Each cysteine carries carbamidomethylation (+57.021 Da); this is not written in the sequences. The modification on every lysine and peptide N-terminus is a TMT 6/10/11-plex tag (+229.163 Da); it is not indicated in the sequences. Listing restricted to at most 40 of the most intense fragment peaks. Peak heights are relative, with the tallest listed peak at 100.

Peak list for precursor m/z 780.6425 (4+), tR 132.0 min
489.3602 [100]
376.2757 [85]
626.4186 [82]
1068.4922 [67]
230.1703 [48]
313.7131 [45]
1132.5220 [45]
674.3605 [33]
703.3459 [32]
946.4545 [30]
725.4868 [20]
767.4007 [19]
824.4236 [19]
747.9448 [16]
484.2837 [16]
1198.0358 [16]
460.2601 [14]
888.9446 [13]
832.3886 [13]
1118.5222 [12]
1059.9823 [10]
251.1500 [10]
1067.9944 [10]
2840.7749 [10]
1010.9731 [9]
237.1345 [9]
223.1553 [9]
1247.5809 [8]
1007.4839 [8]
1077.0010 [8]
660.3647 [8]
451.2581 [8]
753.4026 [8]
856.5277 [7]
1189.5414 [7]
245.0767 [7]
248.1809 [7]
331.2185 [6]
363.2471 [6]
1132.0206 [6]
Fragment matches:
internal HL-CO: 223.16
cleaved tag: 230.17
internal VH: 237.13
internal DE: 245.08
internal HL: 251.15
y3^2: 313.71
b1: 331.22
y4^2: 363.25
y1: 376.28
b2: 460.26
y6-NH3^2: 484.28
y2: 489.36
y3: 626.42
b8^2: 674.36
b4: 703.35
y4: 725.49
b9^2: 767.40
b10^2: 824.42
b5: 832.39
y5: 856.53
b11^2: 888.94
b12^2: 946.45
b13^2: 1010.97
b14-NH3^2: 1059.98
b14^2: 1068.49
b15^2: 1132.52
b16^2: 1198.04
b17^2: 1247.58
Best hit: TEQDETGKWNEDEDQMVHLK
Match confidence: 99%
Theoretical neutral mass: 3118.5486 Da | Precursor error: -2.5 ppm | Backbone bonds with an ion: 16 of 19 | Protein match: Dihydropyrimidine dehydrogenase [NADP(+)] (DPYD, Q12882) | Position in protein: 411-430 | Residues whose order the peaks leave open: Q3-D4, T6-K8

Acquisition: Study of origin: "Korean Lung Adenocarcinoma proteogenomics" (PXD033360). organism=Homo sapiens. Sample conditions: material: lung tissue; clinical group: never-smoker lung adenocarcinoma without EGFR or ALK alteration; extract: tryptic peptides, high-pH reversed-phase fraction, global proteome; fraction: 10. Digestion: trypsin. Fragmentation was carried out by HCD, with Q Exactive as the instrument.